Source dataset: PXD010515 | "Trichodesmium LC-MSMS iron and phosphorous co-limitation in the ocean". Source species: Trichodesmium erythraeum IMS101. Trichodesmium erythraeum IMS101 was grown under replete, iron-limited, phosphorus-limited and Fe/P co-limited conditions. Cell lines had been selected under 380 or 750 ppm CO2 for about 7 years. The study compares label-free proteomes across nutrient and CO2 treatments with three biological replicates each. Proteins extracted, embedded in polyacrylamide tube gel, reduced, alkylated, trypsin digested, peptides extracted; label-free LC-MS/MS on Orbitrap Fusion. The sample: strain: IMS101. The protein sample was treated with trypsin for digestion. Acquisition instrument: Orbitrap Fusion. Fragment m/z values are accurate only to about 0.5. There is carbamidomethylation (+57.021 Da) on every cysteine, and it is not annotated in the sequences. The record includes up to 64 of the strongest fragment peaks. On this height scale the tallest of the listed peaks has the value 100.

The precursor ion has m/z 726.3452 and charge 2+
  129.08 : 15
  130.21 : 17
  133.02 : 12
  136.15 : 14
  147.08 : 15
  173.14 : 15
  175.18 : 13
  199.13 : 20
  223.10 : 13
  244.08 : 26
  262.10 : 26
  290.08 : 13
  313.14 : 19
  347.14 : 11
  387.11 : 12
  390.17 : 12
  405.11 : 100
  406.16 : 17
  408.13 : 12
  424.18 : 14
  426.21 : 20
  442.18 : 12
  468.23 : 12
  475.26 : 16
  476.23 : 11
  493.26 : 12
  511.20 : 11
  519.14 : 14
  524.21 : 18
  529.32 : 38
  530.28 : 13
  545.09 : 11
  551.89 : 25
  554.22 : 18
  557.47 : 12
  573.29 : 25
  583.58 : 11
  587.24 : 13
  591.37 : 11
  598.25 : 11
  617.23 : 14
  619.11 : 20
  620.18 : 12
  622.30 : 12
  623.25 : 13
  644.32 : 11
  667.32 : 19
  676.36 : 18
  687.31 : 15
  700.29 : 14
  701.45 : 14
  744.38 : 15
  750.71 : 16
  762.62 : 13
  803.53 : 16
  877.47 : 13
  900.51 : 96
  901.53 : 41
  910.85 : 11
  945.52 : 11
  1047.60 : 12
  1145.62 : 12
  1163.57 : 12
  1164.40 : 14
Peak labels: y1-H2O (129.08); a1 (133.02); y1 (147.08); a2 (262.10); b2 (290.08); y3 (347.14); b3-H2O (387.11); b3 (405.11); b3+i (406.16); y4 (475.26); a4 (524.21); y8 (803.53); y9 (900.51); y9+i (901.53); y10 (1047.60)
Possible identities:
1) CEDFPGSAIQLSK 0.99
Modifications: only the fixed ones | Chemical formula: C62H98N16O22S | Theoretical neutral mass: 1450.6762 Da | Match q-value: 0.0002 | Protein's organism: Trichodesmium erythraeum | Measured neutral mass: 1450.676 Da | Residues whose order the peaks leave open: C1-E2, G6-I9, L11-S12